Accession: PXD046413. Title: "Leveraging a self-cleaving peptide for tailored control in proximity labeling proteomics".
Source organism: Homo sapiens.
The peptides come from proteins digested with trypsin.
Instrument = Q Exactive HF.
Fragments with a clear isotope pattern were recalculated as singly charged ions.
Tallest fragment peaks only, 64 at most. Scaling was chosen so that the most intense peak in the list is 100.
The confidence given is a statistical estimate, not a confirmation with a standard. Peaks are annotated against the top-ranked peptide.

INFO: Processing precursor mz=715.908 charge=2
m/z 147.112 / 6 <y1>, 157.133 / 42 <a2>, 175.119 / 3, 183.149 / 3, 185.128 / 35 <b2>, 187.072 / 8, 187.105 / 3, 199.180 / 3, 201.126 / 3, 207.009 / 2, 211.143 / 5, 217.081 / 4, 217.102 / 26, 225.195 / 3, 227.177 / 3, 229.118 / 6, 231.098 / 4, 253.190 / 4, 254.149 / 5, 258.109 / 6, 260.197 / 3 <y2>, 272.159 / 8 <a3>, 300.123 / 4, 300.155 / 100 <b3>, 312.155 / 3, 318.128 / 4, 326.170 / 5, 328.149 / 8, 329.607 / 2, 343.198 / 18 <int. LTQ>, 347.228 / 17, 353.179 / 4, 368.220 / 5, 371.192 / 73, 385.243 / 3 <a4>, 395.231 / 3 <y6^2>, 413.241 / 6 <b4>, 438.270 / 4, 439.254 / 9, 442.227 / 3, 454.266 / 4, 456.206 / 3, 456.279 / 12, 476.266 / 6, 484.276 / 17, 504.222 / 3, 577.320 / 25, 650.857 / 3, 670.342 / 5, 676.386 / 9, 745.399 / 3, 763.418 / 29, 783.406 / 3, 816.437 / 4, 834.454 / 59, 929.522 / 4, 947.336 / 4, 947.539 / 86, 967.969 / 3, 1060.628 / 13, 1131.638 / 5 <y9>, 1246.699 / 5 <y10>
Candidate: ALDLTQWLMVLK (confidence 0.80)
Precursor neutral mass: 1429.801 Da